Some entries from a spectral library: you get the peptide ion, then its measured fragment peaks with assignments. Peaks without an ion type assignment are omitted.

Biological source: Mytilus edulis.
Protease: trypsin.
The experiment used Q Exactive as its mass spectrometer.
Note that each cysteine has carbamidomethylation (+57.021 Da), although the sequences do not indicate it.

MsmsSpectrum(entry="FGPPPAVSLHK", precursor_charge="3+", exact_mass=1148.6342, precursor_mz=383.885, mzs=[84.081,86.096,110.071,120.080,127.086,129.101,130.086,147.112,155.081,177.101,266.160,284.169,363.199,376.224,399.200,424.750,484.284,583.355,751.442,848.492], intensities=[32,27,67,999,55,34,22,47,45,22,26,43,24,20,36,33,36,19,45,45], ion=["imm. K-NH3","imm. L/I","imm. H","imm. F","int. GP-CO","y1-H2O","y1-NH3","y1","int. GP","a2","y2-H2O","y2","int. PPPA","y7(2+)","b4","y8(2+)","y4","y5","y7","y8"])
Reliability: 99%

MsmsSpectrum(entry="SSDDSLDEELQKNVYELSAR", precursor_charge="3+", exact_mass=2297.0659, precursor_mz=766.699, mzs=[175.070,175.118,201.123,245.076,272.087,318.094,333.189,374.119,405.123,446.271,487.204,575.318,738.377,837.446,838.432,847.417,903.955,947.487,951.487,1062.509,1079.580,1207.645], intensities=[319,131,144,145,133,98,101,152,107,425,90,274,999,459,158,341,159,189,834,150,481,449], ion=["b2","y1","int. SL","int. DE","b3-H2O","int. SDD","y3","int. DEE","b4","y4","int. LDEE","y5","y6","y7","y14-H2O(2+)","y14(2+)","y15(2+)","y16(2+)","y8","y18(2+)","y9","y10"])
Reliability: 99%

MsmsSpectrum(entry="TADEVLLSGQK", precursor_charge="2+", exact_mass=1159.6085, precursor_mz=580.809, mzs=[84.044,84.081,86.096,101.071,102.055,129.102,130.086,145.096,147.112,173.091,187.070,201.122,217.081,229.116,245.075,257.159,258.143,273.117,275.170,288.117,316.113,332.191,344.143,386.201,399.147,417.159,419.222,457.226,532.306,645.389,744.457,873.500,988.525,1059.568], intensities=[150,286,317,230,135,326,116,999,175,481,65,70,85,46,280,56,78,47,61,272,59,192,189,46,51,96,472,87,387,558,270,168,458,63], ion=["imm. E-H2O","imm. K-NH3","imm. L/I","imm. Q","imm. E","y1-H2O","y1-NH3","a2","y1","b2","int. AD","int. LS","int. DE-CO","int. EV","int. DE","y2-H2O","y2-NH3","int. SGQ","y2","b3","int. ADE","y3","int. DEV","int. LSGQ","b4-H2O","b4","y4","int. DEVL","y5","y6","y7","y8","y9","y10"])
Reliability: 99%